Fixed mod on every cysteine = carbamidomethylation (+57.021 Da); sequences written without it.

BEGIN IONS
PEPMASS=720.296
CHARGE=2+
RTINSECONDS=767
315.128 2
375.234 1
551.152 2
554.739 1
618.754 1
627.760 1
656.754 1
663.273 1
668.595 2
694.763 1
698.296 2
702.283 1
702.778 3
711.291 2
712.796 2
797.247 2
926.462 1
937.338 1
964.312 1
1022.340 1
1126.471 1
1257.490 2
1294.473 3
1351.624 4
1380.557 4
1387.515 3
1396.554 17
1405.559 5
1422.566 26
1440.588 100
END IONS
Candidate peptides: {"NAEVEAEPATVEK with an iron(III) ion in place of three protons (+52.911 Da); the site is not settled": "toss-up, 40%"}
Measured neutral mass: 1438.577 Da
Fragment assignments:
ion	m/z
b3	315.13
y11-H2O++	618.75
y11++	627.76
y12++	663.27
precursor-H2O++	711.29
b9	964.31

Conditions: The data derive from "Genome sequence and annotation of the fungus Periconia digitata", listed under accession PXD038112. Organism: Periconia digitata. Experimental condition: strain: Y3 (CNCM I-4278); material: mycelium. Protein cleavage by trypsin. The instrument in this experiment was timsTOF Pro.